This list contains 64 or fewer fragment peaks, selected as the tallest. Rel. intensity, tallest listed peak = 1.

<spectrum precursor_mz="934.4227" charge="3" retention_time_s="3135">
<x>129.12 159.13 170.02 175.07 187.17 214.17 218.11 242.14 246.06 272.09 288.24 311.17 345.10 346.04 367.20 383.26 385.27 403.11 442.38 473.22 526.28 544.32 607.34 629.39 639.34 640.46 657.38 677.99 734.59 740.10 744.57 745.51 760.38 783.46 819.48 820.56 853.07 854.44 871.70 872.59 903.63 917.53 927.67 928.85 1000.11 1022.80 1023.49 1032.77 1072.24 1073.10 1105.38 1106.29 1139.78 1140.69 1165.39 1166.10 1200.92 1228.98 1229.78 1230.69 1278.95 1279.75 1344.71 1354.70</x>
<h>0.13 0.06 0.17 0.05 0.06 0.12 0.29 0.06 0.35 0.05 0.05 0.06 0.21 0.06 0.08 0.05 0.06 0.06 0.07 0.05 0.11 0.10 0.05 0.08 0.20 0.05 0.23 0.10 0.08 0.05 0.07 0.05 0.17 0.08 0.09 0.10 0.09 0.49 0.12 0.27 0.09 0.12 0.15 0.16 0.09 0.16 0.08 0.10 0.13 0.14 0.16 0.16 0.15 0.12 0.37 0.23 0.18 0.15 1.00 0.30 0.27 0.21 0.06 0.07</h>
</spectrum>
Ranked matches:
1. NMVGAGEVDEDLEVETKEECEKYGK: 90%
Modifications: none
Calculated mass: 2800.2419 Da
Cleavages seen: 7 of 24
From protein: Splicing factor 45 (Rbm17, Q8JZX4)
Species: Mus musculus
Observed mass: 2800.246 Da
Order not shown by the fragments: N1-M2, G6-E7, D9-K22, Y23-K25
Fragment assignments:
y3: 367.20
y17^2: 1022.80
y18^2: 1072.24
y20^2: 1165.39
y21^2: 1200.92
y22^2: 1228.98
y23^2: 1278.95
y23^3: 853.07
b2: 246.06
b3: 345.10
b5: 473.22
y1-H2O: 129.12
y2-NH3: 187.17
b4-NH3: 385.27
a2: 218.11

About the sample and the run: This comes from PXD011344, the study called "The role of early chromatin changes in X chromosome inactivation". The sample comes from Mus musculus. Experimental condition: strain: TX1072 female embryonic stem cell line or derived clone; material: embryonic stem cell nuclear extract; extract: anti-FLAG immunoprecipitation, on-bead digest. For digestion, trypsin was used. These are HCD spectra acquired on Orbitrap Fusion. Fragments were measured at unit resolution, so match them within 0.5 m/z.